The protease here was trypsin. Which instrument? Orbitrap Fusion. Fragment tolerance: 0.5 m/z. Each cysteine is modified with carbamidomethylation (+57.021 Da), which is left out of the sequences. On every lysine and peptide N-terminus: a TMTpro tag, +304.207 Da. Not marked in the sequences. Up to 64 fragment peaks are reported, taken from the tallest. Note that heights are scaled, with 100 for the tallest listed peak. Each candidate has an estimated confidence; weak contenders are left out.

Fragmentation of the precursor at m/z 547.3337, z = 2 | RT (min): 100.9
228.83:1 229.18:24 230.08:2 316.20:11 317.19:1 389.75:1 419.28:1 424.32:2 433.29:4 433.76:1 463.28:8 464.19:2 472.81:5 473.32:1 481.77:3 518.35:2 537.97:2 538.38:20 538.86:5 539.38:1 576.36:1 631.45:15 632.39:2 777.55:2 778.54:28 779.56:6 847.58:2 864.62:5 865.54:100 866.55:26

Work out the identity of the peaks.
y2+ +PL at 229.18, y3+ +S at 316.20, y4+ +F at 463.28, b3+ +NVI at 631.45, b4+ +F at 778.54, b5+ +S at 865.54, prec-H2O++ at 538.38, y4+ isotope at 464.19, b3+ isotope at 632.39, b4+ isotope at 779.56, b5+ isotope at 866.55

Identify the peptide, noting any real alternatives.
NVIFSPL
Estimated probability: 99%

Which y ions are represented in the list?
y2, y3 and y4.

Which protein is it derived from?
Serpin domain-containing protein (EGK_18506, A0A5K1UMZ5), residues 97 to 103; it is shared, with other genes numbering 3.

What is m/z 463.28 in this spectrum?
At m/z 463.28: y4+, corresponding to the last 4 residues (FSPL), charge 1+.